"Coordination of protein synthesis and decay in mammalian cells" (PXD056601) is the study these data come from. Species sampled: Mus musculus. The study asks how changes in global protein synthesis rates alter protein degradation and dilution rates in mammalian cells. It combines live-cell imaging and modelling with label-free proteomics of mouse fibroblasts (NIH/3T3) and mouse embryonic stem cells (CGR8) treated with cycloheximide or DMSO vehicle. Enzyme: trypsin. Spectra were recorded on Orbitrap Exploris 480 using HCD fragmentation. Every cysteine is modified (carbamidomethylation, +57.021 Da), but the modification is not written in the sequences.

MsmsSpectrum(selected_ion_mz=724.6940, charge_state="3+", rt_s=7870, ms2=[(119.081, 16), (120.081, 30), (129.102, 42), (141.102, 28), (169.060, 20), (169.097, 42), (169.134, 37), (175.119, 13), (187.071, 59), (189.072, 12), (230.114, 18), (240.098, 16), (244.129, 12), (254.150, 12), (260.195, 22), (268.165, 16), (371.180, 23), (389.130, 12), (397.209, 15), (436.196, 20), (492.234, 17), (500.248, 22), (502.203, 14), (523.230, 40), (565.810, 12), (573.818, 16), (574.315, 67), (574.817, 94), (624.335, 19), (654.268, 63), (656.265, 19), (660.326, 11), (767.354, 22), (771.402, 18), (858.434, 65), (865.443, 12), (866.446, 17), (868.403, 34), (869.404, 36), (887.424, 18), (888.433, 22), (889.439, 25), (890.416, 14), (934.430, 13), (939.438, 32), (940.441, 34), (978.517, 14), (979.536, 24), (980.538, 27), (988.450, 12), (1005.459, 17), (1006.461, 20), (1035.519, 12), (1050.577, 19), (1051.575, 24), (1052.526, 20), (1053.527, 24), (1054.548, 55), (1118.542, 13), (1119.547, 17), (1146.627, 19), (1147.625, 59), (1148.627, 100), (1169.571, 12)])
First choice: MGMSIIEQLDPVSFSNYLK
Estimated probability: 90%
Modified residues: none
Molecular formula: C97H154N22O30S2
Theoretical neutral mass: 2171.0643 Da
Precursor error: -1.9 ppm
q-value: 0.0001
Protein match: Protein MEMO1 (Memo1, Q91VH6)
Location: 219-237
Measured neutral mass: 2171.060 Da
Residues the ladder does not order: M1-G2, M3-Q8, P11-V12, S15-Y17, L18-K19
Assigned peaks:
| m/z | ion |
|---|---|
| 120.08 | imm F |
| 129.10 | y1-H2O |
| 189.07 | b2 |
| 260.20 | y2 |
| 389.13 | b4-H2O |
| 624.34 | y5 |
| 771.40 | y6 |
| 858.43 | y7 |
| 890.42 | b8 |
| 1054.55 | y9 |
| 1118.54 | b10 |
| 1119.55 | b10 isotope |
| 1169.57 | y10 |